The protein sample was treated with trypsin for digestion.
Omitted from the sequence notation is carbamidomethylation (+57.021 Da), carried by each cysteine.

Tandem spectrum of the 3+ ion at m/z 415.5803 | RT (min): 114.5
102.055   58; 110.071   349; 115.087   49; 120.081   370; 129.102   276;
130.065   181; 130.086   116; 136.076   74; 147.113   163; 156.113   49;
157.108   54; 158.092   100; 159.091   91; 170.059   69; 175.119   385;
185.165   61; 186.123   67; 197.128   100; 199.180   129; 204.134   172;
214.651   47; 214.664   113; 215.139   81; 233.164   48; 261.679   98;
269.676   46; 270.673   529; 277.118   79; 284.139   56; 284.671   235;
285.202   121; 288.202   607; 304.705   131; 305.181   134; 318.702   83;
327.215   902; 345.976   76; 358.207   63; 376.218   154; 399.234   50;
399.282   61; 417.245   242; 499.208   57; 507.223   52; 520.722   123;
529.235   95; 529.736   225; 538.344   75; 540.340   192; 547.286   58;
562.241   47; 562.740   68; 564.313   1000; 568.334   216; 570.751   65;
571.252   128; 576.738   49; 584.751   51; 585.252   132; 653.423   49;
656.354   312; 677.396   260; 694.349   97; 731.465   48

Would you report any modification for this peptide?
No.

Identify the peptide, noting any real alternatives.
1) RKPWIFELR, probability 0.99

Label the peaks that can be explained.
  175.119 y1
  288.202 y2
  417.245 y3
  564.313 y4
  677.396 y5
  285.202 b2
  568.334 b4
  284.671 b4^2
  157.108 y1-H2O
  158.092 y1-NH3
  399.234 y3-H2O
  547.286 y4-NH3
  540.340 a4
  102.055 imm. E
  120.081 imm. F
  159.091 imm. W

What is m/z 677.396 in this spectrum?
mz=677.396; ion=y5; description=the last 5 residues (IFELR), charge 1+

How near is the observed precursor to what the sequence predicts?
Using the theoretical m/z of 415.5803, one obtains an error of +0.1 ppm.